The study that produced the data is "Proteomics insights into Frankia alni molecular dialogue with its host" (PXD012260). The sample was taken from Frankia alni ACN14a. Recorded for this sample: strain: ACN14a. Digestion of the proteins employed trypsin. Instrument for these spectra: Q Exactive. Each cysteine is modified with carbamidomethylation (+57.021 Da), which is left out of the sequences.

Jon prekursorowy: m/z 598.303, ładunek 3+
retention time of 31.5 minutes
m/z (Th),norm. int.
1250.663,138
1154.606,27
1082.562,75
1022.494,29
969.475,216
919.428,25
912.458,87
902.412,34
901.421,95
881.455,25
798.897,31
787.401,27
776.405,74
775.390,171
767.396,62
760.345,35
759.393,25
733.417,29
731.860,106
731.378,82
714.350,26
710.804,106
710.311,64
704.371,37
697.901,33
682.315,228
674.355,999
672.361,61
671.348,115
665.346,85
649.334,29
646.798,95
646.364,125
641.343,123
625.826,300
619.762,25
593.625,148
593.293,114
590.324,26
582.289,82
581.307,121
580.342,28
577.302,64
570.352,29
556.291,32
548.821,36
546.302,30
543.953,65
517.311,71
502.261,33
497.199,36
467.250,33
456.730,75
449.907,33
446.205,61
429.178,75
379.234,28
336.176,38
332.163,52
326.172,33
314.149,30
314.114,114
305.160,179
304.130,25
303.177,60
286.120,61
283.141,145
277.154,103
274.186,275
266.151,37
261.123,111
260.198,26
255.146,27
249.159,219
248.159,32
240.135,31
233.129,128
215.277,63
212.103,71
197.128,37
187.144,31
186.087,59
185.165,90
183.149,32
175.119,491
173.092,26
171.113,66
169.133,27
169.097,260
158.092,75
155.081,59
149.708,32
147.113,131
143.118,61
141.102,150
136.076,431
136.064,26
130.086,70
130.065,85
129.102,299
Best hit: YPANPPAIGHEETIGAR - very strong, 99%
Modified residues: none
Molecular formula: C79H121N23O25
Share of listed intensity explained: 52%
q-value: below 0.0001
Identified fragments: 136.076 immonium Y | 141.102 int. PA-CO | 143.118 int. IG-CO | 158.092 y1-NH3 | 169.097 int. PA | 171.113 int. IG | 175.119 y1 | 186.087 int. AN | 212.103 int. NP | 233.129 a2 | 261.123 b2 | 266.151 int. PPA | 283.141 int. PAN | 303.177 y3 | 314.149 b3-H2O | 332.163 b3 | 379.234 int. PPAI | 429.178 b4-NH3 | 446.205 b4 | 456.730 y8^2 | 497.199 int. HEET | 517.311 y5 | 543.953 y16^3 | 577.302 y11^2 | 625.826 y12^2 | 665.346 y13-H2O^2 | 674.355 y13^2 | 731.378 y14^2 | 775.390 y7 | 881.455 b9 | 912.458 y8 | 969.475 y9 | 1082.562 y10 | 1250.663 y12